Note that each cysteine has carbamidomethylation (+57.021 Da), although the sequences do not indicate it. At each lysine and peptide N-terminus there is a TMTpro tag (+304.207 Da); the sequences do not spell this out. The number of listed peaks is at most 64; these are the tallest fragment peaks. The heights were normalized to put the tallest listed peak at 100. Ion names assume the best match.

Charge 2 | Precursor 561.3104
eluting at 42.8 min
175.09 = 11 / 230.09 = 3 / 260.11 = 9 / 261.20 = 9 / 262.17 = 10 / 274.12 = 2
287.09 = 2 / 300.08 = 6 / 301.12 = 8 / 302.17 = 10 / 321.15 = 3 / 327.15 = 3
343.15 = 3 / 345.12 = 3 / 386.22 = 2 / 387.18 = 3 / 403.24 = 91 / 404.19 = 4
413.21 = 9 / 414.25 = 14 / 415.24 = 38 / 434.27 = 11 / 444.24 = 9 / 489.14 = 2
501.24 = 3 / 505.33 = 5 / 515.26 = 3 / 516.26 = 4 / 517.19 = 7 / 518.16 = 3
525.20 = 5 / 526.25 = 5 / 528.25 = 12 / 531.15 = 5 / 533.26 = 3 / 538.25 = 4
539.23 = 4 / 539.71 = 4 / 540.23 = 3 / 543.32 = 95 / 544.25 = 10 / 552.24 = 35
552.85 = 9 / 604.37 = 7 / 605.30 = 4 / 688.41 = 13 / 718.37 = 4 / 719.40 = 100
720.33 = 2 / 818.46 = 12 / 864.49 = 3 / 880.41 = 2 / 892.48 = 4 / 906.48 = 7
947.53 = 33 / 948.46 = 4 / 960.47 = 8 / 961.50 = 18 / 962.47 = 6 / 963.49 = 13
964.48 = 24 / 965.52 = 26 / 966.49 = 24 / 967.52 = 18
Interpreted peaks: 719.40: b4, 403.24: y3, 552.24: p-H2O^2, 947.53: b6, 688.41: y6, 818.46: b5, 434.27: b1, 175.09: y1, 260.11: y4^2, 604.37: b3, 505.33: b2, 404.19: y3+i, 948.46: b6+i, 501.24: y4-NH3, 386.22: y3-NH3, 720.33: b4+i, 287.09: y2-NH3
Hits:
- EAVDVER, 95%
Molecular formula: C41[13C]7H81N11[15N]2O17 | Calculated mass: 1120.6049 Da | Mass error: +1.2 ppm | Share of listed intensity explained: 42% | Cleavages seen: 6 of 6 | From protein: Pyruvate dehydrogenase E1 component (KY5_2447, A0A291Q7I9) | Protein positions: 785-791

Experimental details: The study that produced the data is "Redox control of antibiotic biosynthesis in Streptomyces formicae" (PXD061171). The sample analysed here came from Streptomyces formicae. Experimental condition: material: whole-cell biomass; medium: SFM agar; time: 5 days growth. Protease used: trypsin. Acquired on Orbitrap Eclipse with CID. Fragment m/z values are accurate only to about 0.5.